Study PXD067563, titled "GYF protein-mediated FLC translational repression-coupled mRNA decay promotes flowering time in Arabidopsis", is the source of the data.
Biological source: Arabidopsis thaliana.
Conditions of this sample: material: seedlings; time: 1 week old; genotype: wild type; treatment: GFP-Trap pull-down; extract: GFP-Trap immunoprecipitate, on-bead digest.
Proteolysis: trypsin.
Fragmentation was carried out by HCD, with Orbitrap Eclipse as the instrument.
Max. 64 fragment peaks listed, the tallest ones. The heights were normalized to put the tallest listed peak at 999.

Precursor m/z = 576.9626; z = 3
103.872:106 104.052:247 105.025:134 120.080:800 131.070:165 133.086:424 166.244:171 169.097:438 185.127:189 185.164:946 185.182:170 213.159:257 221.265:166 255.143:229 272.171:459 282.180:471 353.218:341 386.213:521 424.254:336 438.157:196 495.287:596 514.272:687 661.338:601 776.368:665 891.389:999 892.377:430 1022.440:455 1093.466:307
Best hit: VLPALAAAMDDFQNPR, almost certain
PTMs: none
Molecular formula: C76H121N21O23S
Monoisotopic mass: 1727.8665 Da
Precursor error: -0.3 ppm
Share of listed intensity explained: 78%
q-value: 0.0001
Observed mass: 1727.866 Da
Fragment matches: y2 +PR 272.17 | y3 +N 386.21 | y4 +Q 514.27 | y5 +F 661.34 | y6 +D 776.37 | y7 +D 891.39 | y8 +M 1022.44 | y9 +A 1093.47 | b2 +VL 213.16 | y2-NH3 255.14 | a2 185.16 | internal-PA 169.10 | internal-AL 185.13 | internal-LPA 282.18 | internal-PALA 353.22 | internal-PALAA 424.25 | immonium M 104.05 | immonium F 120.08